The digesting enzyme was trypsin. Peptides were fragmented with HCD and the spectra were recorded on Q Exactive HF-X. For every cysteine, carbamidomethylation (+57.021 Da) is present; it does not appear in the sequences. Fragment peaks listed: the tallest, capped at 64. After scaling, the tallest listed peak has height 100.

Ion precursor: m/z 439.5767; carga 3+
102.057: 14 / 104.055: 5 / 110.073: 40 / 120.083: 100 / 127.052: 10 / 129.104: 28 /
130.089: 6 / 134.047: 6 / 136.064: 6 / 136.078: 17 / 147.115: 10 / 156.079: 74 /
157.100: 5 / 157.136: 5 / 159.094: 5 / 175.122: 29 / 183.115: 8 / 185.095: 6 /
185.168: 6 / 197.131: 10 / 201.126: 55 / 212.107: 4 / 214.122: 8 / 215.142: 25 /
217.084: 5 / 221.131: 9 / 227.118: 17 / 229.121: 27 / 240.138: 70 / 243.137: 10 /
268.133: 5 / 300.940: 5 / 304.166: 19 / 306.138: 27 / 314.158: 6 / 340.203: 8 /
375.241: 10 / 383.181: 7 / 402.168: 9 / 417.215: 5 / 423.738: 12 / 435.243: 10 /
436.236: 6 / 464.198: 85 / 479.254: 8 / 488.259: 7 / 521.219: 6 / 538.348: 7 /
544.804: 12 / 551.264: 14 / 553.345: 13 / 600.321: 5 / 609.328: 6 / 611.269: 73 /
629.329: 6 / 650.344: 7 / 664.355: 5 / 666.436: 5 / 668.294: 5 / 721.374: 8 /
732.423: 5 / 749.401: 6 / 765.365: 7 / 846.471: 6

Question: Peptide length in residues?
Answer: 12 residues.

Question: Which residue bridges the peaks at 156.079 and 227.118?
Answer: Peak-to-peak difference 71.039; matches alanine (A), residue mass 71.037.

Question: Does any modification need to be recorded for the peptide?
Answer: None to report.

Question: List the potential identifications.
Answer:
- VELENGHVVLAH - 0.99

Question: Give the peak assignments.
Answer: 102.057 = imm. E | 110.073 = imm. H | 156.079 = y1 | 201.126 = a2 | 227.118 = y2 | 229.121 = b2 | 340.203 = y3 | 423.738 = y8++ | 479.254 = y9-H2O++ | 488.259 = y9++ | 538.348 = y5 | 544.804 = y10++ | 600.321 = y11-H2O++ | 609.328 = y11++ | 732.423 = y7 | 846.471 = y8

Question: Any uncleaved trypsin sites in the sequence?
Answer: No site was missed.

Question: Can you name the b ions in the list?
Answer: b2.

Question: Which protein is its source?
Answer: Translation initiation factor IF-1 (infA, A0A2R7ZU24, Carnobacterium divergens), residues 24 to 35.

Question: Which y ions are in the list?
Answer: y1, y2, y3, y5, y7, y8, y9, y10 and y11.